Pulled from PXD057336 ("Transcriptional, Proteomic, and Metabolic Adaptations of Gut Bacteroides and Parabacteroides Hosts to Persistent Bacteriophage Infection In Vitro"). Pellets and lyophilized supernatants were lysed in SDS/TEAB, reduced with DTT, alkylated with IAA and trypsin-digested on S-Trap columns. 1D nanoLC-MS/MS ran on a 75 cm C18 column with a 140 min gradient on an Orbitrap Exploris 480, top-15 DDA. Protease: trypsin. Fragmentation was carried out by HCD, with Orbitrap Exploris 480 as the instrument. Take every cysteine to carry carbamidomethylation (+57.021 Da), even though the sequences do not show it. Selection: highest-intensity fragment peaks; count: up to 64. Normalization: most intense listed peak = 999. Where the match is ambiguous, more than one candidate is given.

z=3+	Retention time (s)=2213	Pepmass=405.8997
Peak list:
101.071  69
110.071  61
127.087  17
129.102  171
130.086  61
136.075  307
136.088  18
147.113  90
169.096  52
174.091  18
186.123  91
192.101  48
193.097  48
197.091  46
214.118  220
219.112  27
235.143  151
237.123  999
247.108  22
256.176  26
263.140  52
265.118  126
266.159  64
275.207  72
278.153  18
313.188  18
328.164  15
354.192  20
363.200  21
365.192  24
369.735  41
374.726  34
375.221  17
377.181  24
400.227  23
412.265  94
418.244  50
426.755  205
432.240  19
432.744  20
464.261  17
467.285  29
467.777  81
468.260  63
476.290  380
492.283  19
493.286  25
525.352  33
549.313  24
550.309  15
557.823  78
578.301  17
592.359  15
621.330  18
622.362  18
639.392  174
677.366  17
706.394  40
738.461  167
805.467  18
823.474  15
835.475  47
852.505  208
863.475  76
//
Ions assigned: 147.113: y1; 275.207: y2; 412.265: y3; 525.352: y4; 639.392: y5; 738.461: y6; 369.735: y6^2+; 852.505: y7; 426.755: y7^2+; 476.290: y8^2+; 557.823: y9^2+; 265.118: b2; 129.102: y1-H2O; 130.086: y1-NH3; 622.362: y5-NH3; 835.475: y7-NH3; 418.244: y7-NH3^2+; 467.777: y8-NH3^2+; 549.313: y9-NH3^2+; 247.108: b2-H2O; 237.123: a2; 400.227: p-NH3^3+; 186.123: VN-CO internal; 214.118: VN internal; 235.143: YV-CO internal; 263.140: YV internal; 266.159: HK internal; 313.188: VNV internal; 328.164: NVN internal; 365.192: NIH internal; 377.181: YVN internal; 464.261: VNIH internal; 493.286: NIHK internal; 110.071: H immonium; 136.075: Y immonium
Likeliest peptide: TYVNVNIHKK
Assignment confidence: 99%
Molecular formula: C55H90N16O15
Calculated mass: 1214.6772 Da
Share of listed intensity explained: 83%
Bond coverage: 9 of 9
Measured neutral mass: 1214.677 Da
Residues whose order the peaks leave open: none